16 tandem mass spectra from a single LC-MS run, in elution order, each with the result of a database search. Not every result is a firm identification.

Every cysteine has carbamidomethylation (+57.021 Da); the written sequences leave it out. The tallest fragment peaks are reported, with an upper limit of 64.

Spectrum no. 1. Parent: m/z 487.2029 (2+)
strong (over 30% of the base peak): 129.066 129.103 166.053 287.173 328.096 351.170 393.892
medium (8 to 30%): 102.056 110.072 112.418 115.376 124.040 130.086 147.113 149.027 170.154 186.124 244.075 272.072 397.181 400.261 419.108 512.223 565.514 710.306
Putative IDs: no confident match

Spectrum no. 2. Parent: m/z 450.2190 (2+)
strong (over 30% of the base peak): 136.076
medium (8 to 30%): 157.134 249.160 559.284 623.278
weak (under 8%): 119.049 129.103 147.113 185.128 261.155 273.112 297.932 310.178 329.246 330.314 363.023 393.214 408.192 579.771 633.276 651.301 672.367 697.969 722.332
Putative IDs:
  YLTNM[Oxidation]NK, moderate
Ions assigned:
m/z 147.113: y1
m/z 261.155: y2
m/z 408.192: y3
m/z 623.278: y5
m/z 129.103: y1-H2O
m/z 559.284: y5-CH4SO
m/z 672.367: y6-CH4SO
m/z 249.160: a2
m/z 136.076: imm. Y

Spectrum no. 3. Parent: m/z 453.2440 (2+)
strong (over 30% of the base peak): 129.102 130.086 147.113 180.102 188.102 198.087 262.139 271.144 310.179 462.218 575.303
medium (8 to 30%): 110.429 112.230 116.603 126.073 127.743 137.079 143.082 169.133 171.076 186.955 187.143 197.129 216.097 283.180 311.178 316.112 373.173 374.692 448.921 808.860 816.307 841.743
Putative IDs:
  KAMIEADK, moderate
Ions assigned:
m/z 147.113: y1
m/z 262.139: y2
m/z 462.218: y4
m/z 575.303: y5
m/z 129.102: y1-H2O
m/z 130.086: y1-NH3
m/z 316.112: int EAD

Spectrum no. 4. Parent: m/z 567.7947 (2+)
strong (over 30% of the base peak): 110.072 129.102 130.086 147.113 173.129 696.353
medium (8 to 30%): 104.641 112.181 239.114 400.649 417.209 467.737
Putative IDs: no peptide assigned

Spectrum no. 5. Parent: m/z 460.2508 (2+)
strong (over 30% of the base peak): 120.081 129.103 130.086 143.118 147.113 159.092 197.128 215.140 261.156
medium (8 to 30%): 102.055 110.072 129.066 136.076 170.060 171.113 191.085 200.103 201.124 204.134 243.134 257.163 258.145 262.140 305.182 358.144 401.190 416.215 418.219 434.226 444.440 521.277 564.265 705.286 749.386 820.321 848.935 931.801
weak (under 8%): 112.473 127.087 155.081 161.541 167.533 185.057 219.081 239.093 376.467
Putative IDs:
  AVEVM[Oxidation]LNK, moderate
Ions assigned:
m/z 147.113: y1
m/z 261.156: y2
m/z 521.277: y4
m/z 749.386: y6
m/z 171.113: b2
m/z 129.103: y1-H2O
m/z 130.086: y1-NH3
m/z 416.215: y7-NH3++
m/z 143.118: a2
m/z 102.055: imm. E

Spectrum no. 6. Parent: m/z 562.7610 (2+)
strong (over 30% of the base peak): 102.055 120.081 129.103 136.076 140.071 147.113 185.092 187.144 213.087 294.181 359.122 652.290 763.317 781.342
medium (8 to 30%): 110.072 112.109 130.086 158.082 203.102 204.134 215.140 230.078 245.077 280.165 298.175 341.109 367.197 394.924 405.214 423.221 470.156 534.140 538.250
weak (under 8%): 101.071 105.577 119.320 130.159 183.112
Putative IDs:
  ETIENDEFK, very strong
Calculated mass: 1123.5033 Da; Error: +3.7 ppm; Bonds covered: 6 of 8
Ions assigned:
m/z 147.113: y1
m/z 294.181: y2
m/z 423.221: y3
m/z 538.250: y4
m/z 652.290: y5
m/z 781.342: y6
m/z 129.103: y1-H2O
m/z 130.086: y1-NH3
m/z 405.214: y3-H2O
m/z 763.317: y6-H2O
m/z 213.087: b2-H2O
m/z 102.055: a1
m/z 203.102: a2
m/z 187.144: int TI-CO
m/z 215.140: int TI
m/z 230.078: int ND
m/z 245.077: int DE
m/z 341.109: int END-H2O
m/z 359.122: int END
m/z 120.081: imm. F

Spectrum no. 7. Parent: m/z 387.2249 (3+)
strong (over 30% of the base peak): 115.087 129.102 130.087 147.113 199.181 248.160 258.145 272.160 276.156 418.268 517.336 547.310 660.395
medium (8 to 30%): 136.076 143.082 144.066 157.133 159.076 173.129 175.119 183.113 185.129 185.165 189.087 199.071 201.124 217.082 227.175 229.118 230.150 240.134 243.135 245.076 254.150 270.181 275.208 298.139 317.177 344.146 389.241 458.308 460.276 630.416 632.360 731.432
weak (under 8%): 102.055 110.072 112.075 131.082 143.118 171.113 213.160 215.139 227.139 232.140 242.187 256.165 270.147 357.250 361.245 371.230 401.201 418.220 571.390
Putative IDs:
  IDTVVEDLKK, moderate
Ions assigned:
m/z 147.113: y1
m/z 275.208: y2
m/z 632.360: y5
m/z 731.432: y6
m/z 229.118: b2
m/z 129.102: y1-H2O
m/z 130.087: y1-NH3
m/z 201.124: a2
m/z 102.055: imm. E

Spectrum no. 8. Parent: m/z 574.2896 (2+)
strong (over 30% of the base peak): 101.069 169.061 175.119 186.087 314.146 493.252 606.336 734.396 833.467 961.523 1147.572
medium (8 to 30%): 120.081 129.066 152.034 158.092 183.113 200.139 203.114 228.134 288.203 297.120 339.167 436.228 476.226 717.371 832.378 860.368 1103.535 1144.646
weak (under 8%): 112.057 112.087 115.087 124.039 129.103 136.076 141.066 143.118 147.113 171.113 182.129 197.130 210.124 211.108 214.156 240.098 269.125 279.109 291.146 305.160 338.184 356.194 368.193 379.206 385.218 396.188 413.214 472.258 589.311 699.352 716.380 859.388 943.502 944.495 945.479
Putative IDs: not identified
Seems to contain ions of: GQQVQIGGGFR (2+, m/z 573.81): y1 175.119, b2 186.087, b3 314.146, y3 379.206, b4 413.214, y4 436.228, y5 493.252, y6 606.336, y7 734.396, y8 833.467, y9 961.523

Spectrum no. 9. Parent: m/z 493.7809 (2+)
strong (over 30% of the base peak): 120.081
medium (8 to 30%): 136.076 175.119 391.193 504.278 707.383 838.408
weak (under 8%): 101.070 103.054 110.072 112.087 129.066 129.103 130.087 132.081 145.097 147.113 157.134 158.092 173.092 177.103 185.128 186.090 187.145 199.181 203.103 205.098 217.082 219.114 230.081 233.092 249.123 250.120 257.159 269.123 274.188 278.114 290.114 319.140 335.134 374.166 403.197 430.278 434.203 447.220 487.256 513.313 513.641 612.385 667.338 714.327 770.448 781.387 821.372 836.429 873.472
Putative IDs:
  IAELLNEGK, weak
Ions assigned:
m/z 147.113: y1
m/z 447.220: y4
m/z 873.472: y8
m/z 185.128: b2
m/z 129.103: y1-H2O
m/z 130.087: y1-NH3
m/z 157.134: a2
Likely interfering peptide: FGNYLSER (2+, m/z 493.24): y1 175.119, b2 205.098, b3 319.140, y3 391.193, y4 504.278, y5 667.338, y6 781.387, y7 838.408

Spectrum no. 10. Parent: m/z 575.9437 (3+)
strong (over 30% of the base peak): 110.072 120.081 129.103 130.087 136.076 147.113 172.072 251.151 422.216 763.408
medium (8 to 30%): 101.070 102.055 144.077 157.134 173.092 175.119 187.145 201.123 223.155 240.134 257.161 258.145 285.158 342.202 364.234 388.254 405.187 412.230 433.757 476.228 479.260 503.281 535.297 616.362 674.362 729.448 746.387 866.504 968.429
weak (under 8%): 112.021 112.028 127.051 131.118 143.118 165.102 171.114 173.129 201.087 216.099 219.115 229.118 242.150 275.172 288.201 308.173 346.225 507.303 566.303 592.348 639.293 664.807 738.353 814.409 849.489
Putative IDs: no reliable match
Seems to contain ions of: NGIHIIDLQK (2+, m/z 575.83): y1 147.113, b2 172.072, y2 275.172, b3 285.158, y3 388.254, b4 422.216, y4 503.281, b5 535.297, y5 616.362, y6 729.448, b7 763.408, y7 866.504

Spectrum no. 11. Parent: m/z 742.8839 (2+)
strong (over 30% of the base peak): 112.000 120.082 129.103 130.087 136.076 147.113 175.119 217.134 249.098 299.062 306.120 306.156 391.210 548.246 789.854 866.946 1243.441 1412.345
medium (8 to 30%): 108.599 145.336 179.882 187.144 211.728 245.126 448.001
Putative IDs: unknown

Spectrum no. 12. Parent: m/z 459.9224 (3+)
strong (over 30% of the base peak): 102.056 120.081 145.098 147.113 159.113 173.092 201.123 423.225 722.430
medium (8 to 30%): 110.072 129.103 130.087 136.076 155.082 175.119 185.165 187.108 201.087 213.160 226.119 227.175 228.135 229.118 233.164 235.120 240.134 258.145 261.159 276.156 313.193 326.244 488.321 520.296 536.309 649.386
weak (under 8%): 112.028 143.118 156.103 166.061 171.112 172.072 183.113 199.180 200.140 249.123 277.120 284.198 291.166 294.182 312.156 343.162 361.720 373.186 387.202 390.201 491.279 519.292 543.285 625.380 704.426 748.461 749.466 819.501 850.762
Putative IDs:
  AEDINLPHLTVR, moderate
Ions assigned:
m/z 175.119: y1
m/z 488.321: y4
m/z 625.380: y5
m/z 313.193: y5++
m/z 722.430: y6
m/z 361.720: y6++
m/z 201.087: b2
m/z 704.426: y6-H2O
m/z 173.092: a2
m/z 343.162: int DIN
m/z 102.056: imm. E
m/z 110.072: imm. H
Likely interfering peptide: TAVILFEK (2+, m/z 460.78): y1 147.113, y2 276.156, y3 423.225, y4 536.309, y6 748.461, y7 819.501

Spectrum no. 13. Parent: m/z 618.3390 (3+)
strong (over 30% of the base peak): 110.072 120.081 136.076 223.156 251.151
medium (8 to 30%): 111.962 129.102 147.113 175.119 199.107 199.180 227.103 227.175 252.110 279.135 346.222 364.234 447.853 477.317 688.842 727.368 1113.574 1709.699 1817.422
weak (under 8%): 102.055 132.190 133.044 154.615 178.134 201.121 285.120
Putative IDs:
  HIILPEFYLHNLSEK, strong
Calculated mass: 1851.9883 Da; Error: +3.7 ppm; Bonds covered: 5 of 14
Ions assigned:
m/z 147.113: y1
m/z 727.368: y6
m/z 688.842: y11++
m/z 251.151: b2
m/z 364.234: b3
m/z 477.317: b4
m/z 129.102: y1-H2O
m/z 346.222: b3-H2O
m/z 223.156: a2
m/z 199.107: int PE-CO
m/z 199.180: int II-CO
m/z 201.121: int LS
m/z 227.103: int PE
m/z 227.175: int II
m/z 252.110: int HN
m/z 102.055: imm. E
m/z 110.072: imm. H
m/z 120.081: imm. F
m/z 136.076: imm. Y

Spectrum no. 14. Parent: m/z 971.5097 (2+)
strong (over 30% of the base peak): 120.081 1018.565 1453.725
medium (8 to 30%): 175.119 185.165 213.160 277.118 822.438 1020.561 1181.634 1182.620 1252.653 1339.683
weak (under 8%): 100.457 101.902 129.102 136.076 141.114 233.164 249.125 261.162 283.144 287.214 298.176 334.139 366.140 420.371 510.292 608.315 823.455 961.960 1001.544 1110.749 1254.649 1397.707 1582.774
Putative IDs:
  VLFEGGSAYPVTLNATFR, strong
  VLFDAGSAYPVTLNATFR, very weak
Different peptides fit this precursor.
Calculated mass: 1940.9996 Da; Error: +2.7 ppm; Bonds covered: 10 of 17
Ions assigned, taking the likeliest candidate:
m/z 175.119: y1
m/z 608.315: y5
m/z 822.438: y7
m/z 1018.565: y9
m/z 1181.634: y10
m/z 1252.653: y11
m/z 1339.683: y12
m/z 1453.725: y14
m/z 1582.774: y15
m/z 213.160: b2
m/z 1001.544: y9-NH3
m/z 185.165: a2
m/z 277.118: int FE
m/z 298.176: int PVT
m/z 334.139: int FEG
m/z 120.081: imm. F
m/z 136.076: imm. Y

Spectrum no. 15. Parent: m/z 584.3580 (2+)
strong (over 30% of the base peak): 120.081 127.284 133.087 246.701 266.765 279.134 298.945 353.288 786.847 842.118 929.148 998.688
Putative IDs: no reliable match

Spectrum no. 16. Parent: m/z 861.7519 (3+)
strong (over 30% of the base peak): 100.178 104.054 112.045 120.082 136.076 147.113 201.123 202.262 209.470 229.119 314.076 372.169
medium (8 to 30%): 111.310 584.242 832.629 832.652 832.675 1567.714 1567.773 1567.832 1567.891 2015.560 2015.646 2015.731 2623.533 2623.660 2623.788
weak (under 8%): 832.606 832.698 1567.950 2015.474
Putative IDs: unidentified

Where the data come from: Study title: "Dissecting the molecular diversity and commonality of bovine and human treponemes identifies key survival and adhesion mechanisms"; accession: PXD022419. Sample conditions: organism: Treponema pedis; material: cell pellet. The proteins had been digested by trypsin. Instrument of acquisition: Q Exactive.